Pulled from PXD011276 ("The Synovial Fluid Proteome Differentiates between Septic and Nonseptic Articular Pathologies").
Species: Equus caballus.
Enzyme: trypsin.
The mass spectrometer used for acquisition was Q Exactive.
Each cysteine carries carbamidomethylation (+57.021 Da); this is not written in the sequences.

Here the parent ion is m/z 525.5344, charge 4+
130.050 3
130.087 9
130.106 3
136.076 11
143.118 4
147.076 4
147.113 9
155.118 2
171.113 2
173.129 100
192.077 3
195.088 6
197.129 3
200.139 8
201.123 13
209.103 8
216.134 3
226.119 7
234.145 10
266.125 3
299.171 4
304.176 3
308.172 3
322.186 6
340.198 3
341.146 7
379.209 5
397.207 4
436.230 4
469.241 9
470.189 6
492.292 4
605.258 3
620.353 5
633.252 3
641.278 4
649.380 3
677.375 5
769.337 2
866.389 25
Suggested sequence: SLLAHGLQLTAKPQDEYSK
Match confidence: highly likely, 90%
Competing matches: n/a
Chemical formula: C93H151N25O30
Precursor mass error: +1.2 ppm
Matched intensity: 86%
Protein match: Myeloid cell nuclear differentiation antigen (MNDA, A0A9L0S3Z2)
Position in protein: 27-45
Taxon: Equus caballus
Neutral mass: 2098.108 Da
Matched peaks: y1-NH3 130.087, imm. Y 136.076, internal-GL-CO 143.118, y1 147.113, internal-GL 171.113, a2 173.129, internal-HG 195.088, internal-AK 200.139, b2 201.123, internal-AH 209.103, y2-H2O 216.134, internal-PQ 226.119, y2 234.145, internal-AHG 266.125, internal-GLQ 299.171, internal-HGL 308.172, internal-LAH 322.186, internal-PQD 341.146, internal-LAHG 379.209, y3 397.207, internal-HGLQ 436.230, internal-KPQD 469.241, internal-PQDE 470.189, internal-PQDEY 633.252, y5 641.278, y6 769.337, y7 866.389